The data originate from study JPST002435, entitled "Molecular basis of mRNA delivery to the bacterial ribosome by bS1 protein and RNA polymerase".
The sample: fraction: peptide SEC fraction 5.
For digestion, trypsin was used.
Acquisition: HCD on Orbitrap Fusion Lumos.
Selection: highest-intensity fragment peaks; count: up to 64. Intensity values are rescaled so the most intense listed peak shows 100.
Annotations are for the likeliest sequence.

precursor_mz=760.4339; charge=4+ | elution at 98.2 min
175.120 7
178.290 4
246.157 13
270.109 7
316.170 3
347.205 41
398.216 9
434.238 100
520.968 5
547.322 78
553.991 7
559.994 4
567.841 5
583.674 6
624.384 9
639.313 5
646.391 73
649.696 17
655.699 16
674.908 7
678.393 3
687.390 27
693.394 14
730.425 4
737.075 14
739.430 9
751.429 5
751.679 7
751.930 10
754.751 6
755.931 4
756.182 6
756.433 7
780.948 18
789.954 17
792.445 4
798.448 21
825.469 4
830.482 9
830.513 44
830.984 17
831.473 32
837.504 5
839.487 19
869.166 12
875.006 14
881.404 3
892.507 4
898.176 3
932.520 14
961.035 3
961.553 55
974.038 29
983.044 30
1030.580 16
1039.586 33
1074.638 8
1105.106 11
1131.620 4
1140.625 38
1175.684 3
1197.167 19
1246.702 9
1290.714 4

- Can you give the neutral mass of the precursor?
  3037.706 Da, i.e. (m/z − 1.00728) × 4.

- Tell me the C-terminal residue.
  R, that is, arginine.

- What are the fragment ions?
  {"175.120": "y1 +R", "246.157": "y2 +A", "347.205": "y3 +T", "434.238": "y4 +S", "547.322": "y5 +L", "646.391": "y6 +V", "830.513": "y8 +AL", "961.553": "y9 +M", "1074.638": "y10 +L", "1175.684": "y11 +T", "1290.714": "y12 +D", "837.504": "b7", "567.841": "b10(2+) +PTV", "624.384": "b11(2+) +L", "674.908": "b12(2+) +T", "739.430": "b13(2+) +E", "789.954": "b14(2+) +T", "839.487": "b15(2+) +V", "559.994": "b15(3+)", "875.006": "b16(2+) +A", "583.674": "b16(3+)", "932.520": "b17(2+) +D", "983.044": "b18(2+) +T", "655.699": "b18(3+)", "1039.586": "b19(2+) +L", "693.394": "b19(3+)", "1105.106": "b20(2+) +M", "737.075": "b20(3+)", "1140.625": "b21(2+) +A", "1197.167": "b22(2+) +L", "798.448": "b22(3+)", "1246.702": "b23(2+) +V", "831.473": "b23(3+)", "869.166": "b24(3+) +L", "898.176": "b25(3+) +S", "730.425": "b13-H2O(2+)", "780.948": "b14-H2O(2+)", "830.482": "b15-H2O(2+)", "974.038": "b18-H2O(2+)", "1030.580": "b19-H2O(2+)", "1131.620": "b21-H2O(2+)", "755.931": "parent-H2O(4+)", "756.182": "parent-NH3(4+)", "316.170": "internal-LMA", "756.433": "parent-NH3(4+) 13C", "830.984": "b15-H2O(2+) 13C"}

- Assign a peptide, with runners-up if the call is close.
    KILLMHTPTVLTETVADTLMALVLSTAR [almost certain, 99%]

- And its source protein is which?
  Glyoxylate/hydroxypyruvate reductase B (tkrA, P58220), residues 89 to 116.